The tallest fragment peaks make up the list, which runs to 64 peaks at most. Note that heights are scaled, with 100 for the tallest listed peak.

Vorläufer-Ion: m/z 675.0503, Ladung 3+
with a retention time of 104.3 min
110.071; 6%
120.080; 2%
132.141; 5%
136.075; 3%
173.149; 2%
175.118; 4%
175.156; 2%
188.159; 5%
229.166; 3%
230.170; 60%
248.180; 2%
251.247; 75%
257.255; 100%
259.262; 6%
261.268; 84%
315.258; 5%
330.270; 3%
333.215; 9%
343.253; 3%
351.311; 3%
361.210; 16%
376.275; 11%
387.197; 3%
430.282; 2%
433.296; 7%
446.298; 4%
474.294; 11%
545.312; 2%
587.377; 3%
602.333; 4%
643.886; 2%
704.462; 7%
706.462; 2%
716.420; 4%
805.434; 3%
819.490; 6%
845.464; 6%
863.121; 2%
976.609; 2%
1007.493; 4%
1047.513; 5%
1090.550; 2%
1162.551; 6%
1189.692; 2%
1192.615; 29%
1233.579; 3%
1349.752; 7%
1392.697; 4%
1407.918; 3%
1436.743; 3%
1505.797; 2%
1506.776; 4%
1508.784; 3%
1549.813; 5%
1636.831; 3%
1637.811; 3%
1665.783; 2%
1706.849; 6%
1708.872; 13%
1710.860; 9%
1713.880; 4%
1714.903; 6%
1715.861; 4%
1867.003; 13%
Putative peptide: (tmt)-MILEESDDAK(tmt)GK(tmt)
Conf.: 90%
PTMs: a TMT 6/10/11-plex tag on the N-terminus, a TMT 6/10/11-plex tag on K10 and a TMT 6/10/11-plex tag on K12 | Bond coverage: 10 of 11 | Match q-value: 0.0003 | Protein: SH3 domain-containing protein (MGAL_10B073607, A0A8B6HA24) | Residues: 470-481 | Organism: Mytilus galloprovincialis | Stretches of unproven order: S6-D7
Peak assignments:
m/z 230.170: tag ion
m/z 361.210: b1
m/z 376.275: y1
m/z 474.294: b2
m/z 333.215: a1
m/z 433.296: y2
m/z 1162.551: b8
m/z 845.464: b5
m/z 1047.513: b7
m/z 716.420: b4
m/z 446.298: a2
m/z 1436.743: y9
m/z 587.377: b3
m/z 1233.579: b9
m/z 976.609: y5

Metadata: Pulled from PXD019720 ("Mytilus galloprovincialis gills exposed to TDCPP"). Sample from Mytilus galloprovincialis. Recorded for this sample: run type: fraction series; material: gills; mixed conditions: control, solvent control (acetone) and TDCPP 10 µg/L at 7 and 28 days; extract: high pH reversed-phase peptide fraction; fraction: fraction 4. Enzymatic digestion was performed using trypsin. Tandem mass spectra were obtained on LTQ Orbitrap Elite.